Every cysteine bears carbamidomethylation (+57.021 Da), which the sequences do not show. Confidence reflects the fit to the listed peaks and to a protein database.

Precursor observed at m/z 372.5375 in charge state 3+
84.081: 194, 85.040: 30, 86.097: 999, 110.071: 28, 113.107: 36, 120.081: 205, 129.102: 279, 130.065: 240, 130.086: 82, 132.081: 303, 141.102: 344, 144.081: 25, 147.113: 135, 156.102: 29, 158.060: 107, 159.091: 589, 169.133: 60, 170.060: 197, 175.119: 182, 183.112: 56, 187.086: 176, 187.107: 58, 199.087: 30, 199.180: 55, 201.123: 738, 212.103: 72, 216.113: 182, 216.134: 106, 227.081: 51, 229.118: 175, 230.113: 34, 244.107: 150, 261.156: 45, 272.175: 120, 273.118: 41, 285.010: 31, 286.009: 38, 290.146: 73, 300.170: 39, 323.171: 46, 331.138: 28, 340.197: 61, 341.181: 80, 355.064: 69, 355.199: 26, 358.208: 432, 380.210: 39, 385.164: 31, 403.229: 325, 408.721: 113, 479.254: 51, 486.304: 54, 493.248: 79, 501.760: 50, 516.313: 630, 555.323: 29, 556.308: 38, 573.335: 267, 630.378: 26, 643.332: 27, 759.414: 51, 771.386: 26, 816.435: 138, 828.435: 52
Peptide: LWGWSKPNK
Est. probability: 99%
Calculated monoisotopic mass: 1114.5924 Da
Backbone bonds with an ion: 8 of 8
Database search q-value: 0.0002
Species: Segatella baroniae
Observed mass: 1114.591 Da
Fragment assignments:
84.081: 194 immonium K-NH3, 85.040: 30 ?, 86.097: 999 immonium L/I, 110.071: 28 ?, 113.107: 36 ?, 120.081: 205 ?, 129.102: 279 y1-H2O, 130.065: 240 ?, 130.086: 82 y1-NH3, 132.081: 303 ?, 141.102: 344 ?, 144.081: 25 ?, 147.113: 135 y1, 156.102: 29 ?, 158.060: 107 ?, 159.091: 589 immonium W, 169.133: 60 ?, 170.060: 197 ?, 175.119: 182 ?, 183.112: 56 ?, 187.086: 176 ?, 187.107: 58 ?, 199.087: 30 ?, 199.180: 55 ?, 201.123: 738 ?, 212.103: 72 ?, 216.113: 182 ?, 216.134: 106 ?, 227.081: 51 ?, 229.118: 175 ?, 230.113: 34 ?, 244.107: 150 ?, 261.156: 45 y2, 272.175: 120 a2, 273.118: 41 ?, 285.010: 31 ?, 286.009: 38 ?, 290.146: 73 ?, 300.170: 39 b2, 323.171: 46 ?, 331.138: 28 GWS internal, 340.197: 61 y3-H2O, 341.181: 80 y3-NH3, 355.064: 69 ?, 355.199: 26 ?, 358.208: 432 y3, 380.210: 39 y6^2, 385.164: 31 ?, 403.229: 325 ?, 408.721: 113 y7^2, 479.254: 51 ?, 486.304: 54 y4, 493.248: 79 y8-NH3^2, 501.760: 50 y8^2, 516.313: 630 ?, 555.323: 29 y5-H2O, 556.308: 38 y5-NH3, 573.335: 267 y5, 630.378: 26 ?, 643.332: 27 ?, 759.414: 51 y6, 771.386: 26 ?, 816.435: 138 y7, 828.435: 52 ?

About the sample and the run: The material is from Segatella baroniae B14. The protein sample was treated with trypsin for digestion. Setup: Q Exactive HF, HCD.